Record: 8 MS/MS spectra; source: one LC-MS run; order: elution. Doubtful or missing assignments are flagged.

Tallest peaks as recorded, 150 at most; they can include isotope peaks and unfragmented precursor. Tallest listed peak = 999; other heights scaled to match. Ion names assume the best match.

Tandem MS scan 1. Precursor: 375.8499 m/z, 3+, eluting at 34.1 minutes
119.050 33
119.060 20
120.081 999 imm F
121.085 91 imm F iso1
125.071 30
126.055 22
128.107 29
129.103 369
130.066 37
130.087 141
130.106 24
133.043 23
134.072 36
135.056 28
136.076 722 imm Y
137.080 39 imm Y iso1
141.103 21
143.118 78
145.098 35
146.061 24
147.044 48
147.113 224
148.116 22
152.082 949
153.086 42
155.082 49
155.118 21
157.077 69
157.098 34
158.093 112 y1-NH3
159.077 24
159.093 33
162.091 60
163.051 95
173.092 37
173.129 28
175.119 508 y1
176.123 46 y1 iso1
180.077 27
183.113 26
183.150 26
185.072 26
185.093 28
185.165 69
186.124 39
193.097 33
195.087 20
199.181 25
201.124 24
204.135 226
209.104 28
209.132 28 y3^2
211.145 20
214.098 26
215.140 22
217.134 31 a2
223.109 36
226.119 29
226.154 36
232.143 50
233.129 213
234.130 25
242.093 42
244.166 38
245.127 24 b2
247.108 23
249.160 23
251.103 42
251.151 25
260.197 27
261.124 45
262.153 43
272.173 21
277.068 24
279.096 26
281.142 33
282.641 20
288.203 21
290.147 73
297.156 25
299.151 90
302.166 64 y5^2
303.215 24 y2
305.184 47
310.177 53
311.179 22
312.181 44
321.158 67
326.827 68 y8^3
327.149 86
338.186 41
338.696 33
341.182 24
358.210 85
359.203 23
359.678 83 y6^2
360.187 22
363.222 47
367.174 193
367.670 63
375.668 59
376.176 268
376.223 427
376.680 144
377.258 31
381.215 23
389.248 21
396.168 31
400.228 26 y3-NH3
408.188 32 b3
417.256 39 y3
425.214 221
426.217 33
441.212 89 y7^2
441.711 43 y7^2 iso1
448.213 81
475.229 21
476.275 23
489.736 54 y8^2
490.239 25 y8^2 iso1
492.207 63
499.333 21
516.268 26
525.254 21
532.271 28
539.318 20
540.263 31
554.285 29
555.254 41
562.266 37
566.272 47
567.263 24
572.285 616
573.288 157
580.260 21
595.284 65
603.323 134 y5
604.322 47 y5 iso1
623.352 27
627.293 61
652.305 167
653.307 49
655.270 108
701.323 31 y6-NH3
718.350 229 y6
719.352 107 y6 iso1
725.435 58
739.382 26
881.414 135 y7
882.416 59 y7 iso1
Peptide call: FPYN[Deamidated]GENKR
Posterior probability: 0.99
Not ruled out: none in contention
Modifications: deamidation on N4
Bond coverage: 7 of 8

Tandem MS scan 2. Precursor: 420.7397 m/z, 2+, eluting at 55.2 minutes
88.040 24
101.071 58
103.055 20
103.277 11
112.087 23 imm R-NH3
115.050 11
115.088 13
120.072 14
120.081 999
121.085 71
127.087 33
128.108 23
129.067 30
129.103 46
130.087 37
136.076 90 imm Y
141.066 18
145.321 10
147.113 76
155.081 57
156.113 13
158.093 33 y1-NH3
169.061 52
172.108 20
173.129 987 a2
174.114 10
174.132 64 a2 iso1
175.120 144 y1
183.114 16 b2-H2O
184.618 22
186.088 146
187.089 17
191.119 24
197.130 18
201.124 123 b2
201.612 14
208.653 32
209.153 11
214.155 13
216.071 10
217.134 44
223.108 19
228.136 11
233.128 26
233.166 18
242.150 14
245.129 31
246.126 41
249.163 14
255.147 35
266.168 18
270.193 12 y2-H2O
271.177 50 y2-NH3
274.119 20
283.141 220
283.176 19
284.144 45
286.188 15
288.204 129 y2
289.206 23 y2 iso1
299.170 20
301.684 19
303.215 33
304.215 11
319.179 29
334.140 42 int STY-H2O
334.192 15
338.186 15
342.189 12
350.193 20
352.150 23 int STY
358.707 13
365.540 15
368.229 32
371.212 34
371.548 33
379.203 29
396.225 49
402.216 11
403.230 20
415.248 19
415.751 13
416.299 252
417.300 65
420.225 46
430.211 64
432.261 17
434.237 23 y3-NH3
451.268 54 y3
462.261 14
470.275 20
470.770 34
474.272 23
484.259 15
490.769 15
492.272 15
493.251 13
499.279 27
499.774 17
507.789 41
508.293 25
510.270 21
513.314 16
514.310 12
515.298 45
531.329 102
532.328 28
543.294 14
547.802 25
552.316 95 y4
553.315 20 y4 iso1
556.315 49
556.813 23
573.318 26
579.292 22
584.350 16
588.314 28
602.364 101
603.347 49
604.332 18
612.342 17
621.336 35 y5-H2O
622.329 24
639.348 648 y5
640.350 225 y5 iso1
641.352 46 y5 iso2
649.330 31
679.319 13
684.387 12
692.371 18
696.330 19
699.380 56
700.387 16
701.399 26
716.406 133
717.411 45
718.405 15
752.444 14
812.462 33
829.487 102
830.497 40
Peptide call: SLSTYLR at M+1
Posterior probability: 0.90
Not ruled out: none in contention
Modifications: none
Bond coverage: 5 of 6
Species: Bombyx mori

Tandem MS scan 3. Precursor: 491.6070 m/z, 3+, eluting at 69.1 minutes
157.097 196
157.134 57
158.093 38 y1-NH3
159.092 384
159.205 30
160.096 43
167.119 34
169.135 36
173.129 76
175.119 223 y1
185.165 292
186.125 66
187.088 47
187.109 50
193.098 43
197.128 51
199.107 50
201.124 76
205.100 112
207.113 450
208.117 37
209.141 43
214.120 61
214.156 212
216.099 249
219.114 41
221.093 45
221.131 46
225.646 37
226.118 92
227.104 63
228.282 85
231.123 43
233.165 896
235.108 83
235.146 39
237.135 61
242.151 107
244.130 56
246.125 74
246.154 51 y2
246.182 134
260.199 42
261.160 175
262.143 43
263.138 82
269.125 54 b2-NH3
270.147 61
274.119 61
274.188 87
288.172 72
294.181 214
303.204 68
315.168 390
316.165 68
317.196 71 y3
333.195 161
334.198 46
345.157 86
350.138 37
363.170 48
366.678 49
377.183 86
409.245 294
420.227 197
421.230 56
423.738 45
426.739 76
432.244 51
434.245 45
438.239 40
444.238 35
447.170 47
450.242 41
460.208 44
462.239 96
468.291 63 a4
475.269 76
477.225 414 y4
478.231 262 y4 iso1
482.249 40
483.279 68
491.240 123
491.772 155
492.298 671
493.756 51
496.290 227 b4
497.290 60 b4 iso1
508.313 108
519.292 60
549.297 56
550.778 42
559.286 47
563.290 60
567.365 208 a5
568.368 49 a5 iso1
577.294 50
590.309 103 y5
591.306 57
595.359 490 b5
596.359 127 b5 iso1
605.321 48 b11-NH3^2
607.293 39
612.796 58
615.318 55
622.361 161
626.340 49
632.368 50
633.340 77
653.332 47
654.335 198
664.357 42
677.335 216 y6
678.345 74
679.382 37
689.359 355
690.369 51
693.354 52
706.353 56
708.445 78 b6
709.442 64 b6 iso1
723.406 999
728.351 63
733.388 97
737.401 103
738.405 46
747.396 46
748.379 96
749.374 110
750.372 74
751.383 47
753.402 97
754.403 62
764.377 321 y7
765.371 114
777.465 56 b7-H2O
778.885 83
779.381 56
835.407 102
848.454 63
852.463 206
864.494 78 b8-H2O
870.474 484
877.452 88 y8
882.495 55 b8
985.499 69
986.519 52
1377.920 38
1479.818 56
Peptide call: ERPIVLSSLC[Carbamidomethyl]AAR at M+1
Posterior probability: 0.99
Not ruled out: none in contention
Modifications: carbamidomethylation on C10
Bond coverage: 9 of 12

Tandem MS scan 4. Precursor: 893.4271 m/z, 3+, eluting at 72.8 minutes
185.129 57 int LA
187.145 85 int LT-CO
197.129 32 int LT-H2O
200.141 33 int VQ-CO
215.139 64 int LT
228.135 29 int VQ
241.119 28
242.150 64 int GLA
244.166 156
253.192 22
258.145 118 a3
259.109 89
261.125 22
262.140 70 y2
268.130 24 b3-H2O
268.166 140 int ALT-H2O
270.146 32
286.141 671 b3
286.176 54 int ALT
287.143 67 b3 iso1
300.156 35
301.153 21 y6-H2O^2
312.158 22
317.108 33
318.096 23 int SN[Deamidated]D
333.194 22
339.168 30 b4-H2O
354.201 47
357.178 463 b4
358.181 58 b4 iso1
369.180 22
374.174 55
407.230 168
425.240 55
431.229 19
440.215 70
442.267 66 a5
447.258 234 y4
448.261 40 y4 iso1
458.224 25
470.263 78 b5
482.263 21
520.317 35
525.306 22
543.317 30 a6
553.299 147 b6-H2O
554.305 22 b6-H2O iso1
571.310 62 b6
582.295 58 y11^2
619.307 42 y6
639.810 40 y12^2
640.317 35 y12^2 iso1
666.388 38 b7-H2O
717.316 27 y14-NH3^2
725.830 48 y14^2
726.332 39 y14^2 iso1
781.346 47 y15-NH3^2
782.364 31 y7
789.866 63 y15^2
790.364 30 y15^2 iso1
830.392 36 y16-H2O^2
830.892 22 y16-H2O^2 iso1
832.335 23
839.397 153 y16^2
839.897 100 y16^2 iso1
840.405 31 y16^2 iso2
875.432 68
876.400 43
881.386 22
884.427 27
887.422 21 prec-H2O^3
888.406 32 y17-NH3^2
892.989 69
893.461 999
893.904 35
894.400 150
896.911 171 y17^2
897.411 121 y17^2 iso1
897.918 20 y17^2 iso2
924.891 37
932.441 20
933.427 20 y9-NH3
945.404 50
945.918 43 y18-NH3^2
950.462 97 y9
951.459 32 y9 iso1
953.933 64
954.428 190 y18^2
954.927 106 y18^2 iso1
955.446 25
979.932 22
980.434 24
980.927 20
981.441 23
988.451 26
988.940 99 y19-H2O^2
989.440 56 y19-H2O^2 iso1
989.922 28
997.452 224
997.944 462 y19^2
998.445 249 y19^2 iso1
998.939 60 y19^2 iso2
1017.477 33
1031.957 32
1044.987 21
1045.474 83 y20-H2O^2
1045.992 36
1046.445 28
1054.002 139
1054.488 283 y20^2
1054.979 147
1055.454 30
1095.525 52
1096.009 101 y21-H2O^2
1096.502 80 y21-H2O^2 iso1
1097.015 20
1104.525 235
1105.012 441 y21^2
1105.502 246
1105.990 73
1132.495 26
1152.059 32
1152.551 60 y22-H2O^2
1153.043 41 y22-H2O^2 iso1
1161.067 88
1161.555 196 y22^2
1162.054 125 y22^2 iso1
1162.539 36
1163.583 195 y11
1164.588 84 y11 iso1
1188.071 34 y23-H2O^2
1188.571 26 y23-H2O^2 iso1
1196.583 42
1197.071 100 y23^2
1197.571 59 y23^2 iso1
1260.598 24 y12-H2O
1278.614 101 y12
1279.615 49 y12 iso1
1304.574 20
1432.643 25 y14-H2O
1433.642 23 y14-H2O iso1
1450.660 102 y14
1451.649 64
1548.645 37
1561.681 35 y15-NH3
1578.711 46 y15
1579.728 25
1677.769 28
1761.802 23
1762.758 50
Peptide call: DGLALTLSN[Deamidated]DVQGDDGRPAYGDGKDK
Posterior probability: 0.95
Not ruled out: none in contention
Modifications: deamidation on N9
Bond coverage: 17 of 25

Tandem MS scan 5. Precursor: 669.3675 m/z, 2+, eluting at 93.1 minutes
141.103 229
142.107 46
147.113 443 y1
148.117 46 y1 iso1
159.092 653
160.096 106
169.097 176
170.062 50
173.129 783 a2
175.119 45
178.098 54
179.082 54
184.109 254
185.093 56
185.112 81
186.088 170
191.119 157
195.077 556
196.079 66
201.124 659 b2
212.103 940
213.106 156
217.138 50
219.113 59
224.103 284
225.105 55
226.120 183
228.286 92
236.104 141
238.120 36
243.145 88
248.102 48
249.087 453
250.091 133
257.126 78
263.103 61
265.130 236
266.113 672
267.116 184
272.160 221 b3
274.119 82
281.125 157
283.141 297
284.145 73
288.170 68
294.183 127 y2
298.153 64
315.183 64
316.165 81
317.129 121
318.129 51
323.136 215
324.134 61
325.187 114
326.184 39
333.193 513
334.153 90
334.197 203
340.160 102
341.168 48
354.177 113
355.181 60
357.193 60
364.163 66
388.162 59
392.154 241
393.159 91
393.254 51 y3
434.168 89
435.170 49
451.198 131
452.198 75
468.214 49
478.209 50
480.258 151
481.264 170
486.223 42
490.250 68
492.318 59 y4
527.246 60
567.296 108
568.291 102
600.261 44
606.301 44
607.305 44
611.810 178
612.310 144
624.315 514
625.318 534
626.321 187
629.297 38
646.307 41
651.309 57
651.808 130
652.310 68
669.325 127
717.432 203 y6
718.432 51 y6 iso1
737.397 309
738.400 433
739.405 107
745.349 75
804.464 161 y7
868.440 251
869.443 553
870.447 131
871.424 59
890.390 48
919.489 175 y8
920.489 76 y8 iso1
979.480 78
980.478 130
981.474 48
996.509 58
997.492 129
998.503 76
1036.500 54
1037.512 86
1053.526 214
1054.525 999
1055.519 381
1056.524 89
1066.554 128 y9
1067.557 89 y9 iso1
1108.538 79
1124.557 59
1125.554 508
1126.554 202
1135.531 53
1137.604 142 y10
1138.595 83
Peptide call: SLAFDSPQVVFK
Posterior probability: 0.90
Not ruled out: none in contention
Modifications: none
Bond coverage: 9 of 11
Species: Bombyx mori

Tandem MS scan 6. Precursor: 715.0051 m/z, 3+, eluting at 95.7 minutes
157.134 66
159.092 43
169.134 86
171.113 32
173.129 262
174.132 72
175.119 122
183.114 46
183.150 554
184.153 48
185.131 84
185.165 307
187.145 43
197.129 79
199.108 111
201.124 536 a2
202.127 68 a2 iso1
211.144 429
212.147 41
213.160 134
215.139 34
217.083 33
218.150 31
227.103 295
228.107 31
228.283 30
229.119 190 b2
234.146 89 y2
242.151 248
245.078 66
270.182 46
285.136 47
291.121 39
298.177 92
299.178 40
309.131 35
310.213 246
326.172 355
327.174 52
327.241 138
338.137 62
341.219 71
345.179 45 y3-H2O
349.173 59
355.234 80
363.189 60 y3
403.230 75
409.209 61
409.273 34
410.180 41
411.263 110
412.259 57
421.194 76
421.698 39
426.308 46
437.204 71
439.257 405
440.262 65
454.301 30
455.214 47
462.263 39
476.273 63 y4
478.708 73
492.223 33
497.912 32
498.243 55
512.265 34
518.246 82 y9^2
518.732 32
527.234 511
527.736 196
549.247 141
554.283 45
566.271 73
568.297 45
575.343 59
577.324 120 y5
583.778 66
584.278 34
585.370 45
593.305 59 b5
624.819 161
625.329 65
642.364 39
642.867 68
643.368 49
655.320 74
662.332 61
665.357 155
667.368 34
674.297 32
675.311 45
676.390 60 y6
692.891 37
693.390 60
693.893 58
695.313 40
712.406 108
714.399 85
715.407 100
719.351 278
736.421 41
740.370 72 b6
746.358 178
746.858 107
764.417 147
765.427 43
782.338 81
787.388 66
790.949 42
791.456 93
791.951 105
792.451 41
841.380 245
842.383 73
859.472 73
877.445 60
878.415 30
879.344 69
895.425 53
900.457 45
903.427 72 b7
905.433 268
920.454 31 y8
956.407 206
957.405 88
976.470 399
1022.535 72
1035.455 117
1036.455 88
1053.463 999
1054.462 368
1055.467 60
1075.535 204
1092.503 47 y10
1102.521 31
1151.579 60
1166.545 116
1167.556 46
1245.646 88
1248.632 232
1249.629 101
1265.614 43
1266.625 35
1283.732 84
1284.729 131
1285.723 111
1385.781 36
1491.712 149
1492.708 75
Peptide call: DIVQHFYFGDDEVTIESK at M+1
Posterior probability: 0.90
Not ruled out: none in contention
Modifications: none
Bond coverage: 12 of 17
Species: Bombyx mori

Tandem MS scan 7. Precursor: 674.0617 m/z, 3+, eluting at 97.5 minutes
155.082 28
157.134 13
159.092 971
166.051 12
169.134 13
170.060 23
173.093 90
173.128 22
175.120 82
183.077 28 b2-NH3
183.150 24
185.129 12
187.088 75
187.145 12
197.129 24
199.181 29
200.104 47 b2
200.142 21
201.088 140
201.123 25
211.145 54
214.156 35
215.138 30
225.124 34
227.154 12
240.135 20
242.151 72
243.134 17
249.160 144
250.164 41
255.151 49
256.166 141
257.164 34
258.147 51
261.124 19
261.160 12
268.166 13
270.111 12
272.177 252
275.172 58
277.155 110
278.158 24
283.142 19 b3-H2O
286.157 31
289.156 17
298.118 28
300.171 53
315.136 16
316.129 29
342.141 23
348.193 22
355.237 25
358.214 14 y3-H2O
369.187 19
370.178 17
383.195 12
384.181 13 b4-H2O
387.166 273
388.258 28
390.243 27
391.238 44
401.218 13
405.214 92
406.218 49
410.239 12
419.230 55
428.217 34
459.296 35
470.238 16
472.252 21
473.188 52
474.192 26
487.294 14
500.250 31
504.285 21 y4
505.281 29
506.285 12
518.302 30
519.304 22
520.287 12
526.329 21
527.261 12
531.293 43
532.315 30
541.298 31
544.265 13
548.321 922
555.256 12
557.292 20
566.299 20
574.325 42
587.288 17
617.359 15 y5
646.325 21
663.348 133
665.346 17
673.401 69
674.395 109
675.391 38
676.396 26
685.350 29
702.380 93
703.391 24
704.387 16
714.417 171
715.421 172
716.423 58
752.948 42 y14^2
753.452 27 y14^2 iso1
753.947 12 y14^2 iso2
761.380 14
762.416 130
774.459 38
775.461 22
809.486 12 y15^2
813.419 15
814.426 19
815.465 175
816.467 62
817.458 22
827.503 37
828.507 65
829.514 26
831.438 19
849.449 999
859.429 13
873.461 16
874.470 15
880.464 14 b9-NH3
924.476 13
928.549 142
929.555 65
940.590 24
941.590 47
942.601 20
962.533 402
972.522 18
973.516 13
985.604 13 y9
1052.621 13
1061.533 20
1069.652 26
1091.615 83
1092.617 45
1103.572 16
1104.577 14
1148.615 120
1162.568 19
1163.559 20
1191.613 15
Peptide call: AQTTLPLTAHALLALQQTK at M+1
Posterior probability: 0.35
Not ruled out: none in contention

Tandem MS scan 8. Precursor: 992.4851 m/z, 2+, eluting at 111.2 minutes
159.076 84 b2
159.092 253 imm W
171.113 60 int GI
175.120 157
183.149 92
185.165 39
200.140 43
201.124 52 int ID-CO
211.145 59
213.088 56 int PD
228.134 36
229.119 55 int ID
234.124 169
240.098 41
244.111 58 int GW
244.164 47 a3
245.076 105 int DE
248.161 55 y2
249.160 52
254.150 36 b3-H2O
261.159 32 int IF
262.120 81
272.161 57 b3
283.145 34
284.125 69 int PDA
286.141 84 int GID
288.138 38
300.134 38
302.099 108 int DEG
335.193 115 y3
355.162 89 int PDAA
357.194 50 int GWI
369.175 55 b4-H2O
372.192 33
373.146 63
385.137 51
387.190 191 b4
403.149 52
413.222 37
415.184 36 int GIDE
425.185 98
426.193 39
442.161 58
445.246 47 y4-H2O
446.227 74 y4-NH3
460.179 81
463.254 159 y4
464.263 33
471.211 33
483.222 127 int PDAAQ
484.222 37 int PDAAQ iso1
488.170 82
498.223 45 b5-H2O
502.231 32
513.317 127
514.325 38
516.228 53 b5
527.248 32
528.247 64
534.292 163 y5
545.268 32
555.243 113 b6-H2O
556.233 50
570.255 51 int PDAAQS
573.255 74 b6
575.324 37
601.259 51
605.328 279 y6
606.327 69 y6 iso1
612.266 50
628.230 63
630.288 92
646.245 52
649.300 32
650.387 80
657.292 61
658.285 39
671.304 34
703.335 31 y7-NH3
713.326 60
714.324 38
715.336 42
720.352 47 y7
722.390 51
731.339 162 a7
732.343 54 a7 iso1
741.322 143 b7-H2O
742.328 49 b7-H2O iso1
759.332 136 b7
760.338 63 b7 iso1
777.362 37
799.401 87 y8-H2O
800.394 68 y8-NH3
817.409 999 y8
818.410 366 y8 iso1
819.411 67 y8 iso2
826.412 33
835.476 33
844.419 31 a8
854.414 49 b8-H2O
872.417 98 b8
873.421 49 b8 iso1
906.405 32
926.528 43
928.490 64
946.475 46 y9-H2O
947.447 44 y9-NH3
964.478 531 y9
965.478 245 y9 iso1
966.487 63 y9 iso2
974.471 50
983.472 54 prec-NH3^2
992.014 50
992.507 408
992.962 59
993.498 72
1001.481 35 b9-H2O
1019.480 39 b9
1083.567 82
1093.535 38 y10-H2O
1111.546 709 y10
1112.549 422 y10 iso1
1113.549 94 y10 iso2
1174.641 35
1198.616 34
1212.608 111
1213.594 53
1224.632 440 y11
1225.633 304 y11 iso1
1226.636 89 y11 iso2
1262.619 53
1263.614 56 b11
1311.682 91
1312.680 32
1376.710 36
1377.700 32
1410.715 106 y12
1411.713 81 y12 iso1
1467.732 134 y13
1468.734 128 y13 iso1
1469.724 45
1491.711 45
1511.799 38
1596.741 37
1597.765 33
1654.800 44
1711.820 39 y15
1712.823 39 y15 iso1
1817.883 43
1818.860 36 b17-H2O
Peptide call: TGIDEGWIFFPDAAQSTK at M+1
Posterior probability: 0.99
Not ruled out: none in contention
Modifications: none
Bond coverage: 15 of 17

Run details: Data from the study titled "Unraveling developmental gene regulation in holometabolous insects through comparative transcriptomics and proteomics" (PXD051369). The sample analysed here came from Bombyx mori. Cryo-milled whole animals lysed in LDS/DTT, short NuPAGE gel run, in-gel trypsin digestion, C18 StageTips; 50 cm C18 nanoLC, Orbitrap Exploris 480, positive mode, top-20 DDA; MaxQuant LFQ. The digest was prepared with trypsin. Setup: Orbitrap Exploris 480, HCD.